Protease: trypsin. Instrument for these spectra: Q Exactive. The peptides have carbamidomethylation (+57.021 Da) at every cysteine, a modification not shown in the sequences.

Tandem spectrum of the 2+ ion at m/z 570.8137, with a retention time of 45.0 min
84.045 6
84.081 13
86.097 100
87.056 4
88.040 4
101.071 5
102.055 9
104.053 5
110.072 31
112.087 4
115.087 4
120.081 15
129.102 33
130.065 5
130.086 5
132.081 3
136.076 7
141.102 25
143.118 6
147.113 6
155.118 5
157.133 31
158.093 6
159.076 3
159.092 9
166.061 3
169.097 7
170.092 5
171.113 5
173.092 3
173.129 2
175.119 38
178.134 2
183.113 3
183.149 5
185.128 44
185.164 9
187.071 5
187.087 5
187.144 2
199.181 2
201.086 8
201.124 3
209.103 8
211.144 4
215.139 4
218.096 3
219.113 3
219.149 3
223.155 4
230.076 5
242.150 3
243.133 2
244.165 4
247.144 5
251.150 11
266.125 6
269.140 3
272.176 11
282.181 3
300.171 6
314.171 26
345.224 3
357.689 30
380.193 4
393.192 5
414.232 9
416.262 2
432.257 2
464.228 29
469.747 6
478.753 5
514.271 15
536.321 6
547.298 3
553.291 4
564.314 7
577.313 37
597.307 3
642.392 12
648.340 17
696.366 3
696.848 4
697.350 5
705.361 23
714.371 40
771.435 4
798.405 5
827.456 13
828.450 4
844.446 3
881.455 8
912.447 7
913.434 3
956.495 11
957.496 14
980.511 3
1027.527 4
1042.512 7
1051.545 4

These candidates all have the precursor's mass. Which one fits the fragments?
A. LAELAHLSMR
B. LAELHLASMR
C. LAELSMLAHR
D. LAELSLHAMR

B
A count of matched b and y ions gives 12 for A, 15 for B, 11 for C and 11 for D.

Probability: 0.99
Peak annotations: 84.05 immonium E-H2O, 86.10 immonium L/I, 102.06 immonium E, 104.05 immonium M, 110.07 immonium H, 112.09 immonium R-NH3, 157.13 a2, 158.09 y1-NH3, 159.08 internal AS, 173.09 internal AE-CO, 175.12 y1, 185.13 b2, 201.09 internal AE, 215.14 internal EL-CO, 223.16 internal LH-CO, 243.13 internal EL, 251.15 internal LH, 314.17 b3, 357.69 y6^2+, 380.19 internal ELH, 393.19 y3, 414.23 y7^2+, 464.23 y4, 469.75 y8-H2O^2+, 478.75 y8^2+, 514.27 y9^2+, 536.32 a5, 564.31 b5, 577.31 y5, 696.37 y6-H2O, 697.35 y6-NH3, 714.37 y6, 827.46 y7, 956.50 y8, 1027.53 y9